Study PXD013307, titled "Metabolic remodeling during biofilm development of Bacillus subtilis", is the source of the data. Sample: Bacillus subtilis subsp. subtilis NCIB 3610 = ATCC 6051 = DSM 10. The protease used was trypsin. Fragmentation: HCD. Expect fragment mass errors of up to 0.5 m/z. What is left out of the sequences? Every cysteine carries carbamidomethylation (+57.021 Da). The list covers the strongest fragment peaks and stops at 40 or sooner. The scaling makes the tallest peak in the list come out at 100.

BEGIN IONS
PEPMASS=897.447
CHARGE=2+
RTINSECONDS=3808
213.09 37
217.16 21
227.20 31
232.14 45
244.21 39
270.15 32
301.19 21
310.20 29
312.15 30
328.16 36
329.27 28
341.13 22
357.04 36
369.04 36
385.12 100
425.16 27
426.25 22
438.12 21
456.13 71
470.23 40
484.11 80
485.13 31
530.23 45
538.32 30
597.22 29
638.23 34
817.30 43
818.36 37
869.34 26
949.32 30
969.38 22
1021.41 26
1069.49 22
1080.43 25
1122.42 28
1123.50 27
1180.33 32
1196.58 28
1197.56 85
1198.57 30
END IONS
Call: AGDLLIMMSDGIFEGPK
Conf.: 0.90
Modified residues: none | Formula: C79H128N18O25S2 | Intensity explained: 15% | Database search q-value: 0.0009 | Protein: Stage II sporulation protein E (spoIIE, P37475) | Position in protein: 737-753 | Measured neutral mass: 1792.879 Da
Interpreted peaks: y2 or b3 (244.21), y3 (301.19), b4 (357.04), b5 (470.23), y11-H2O(2+) (597.22), y9 (949.32), y10 (1080.43)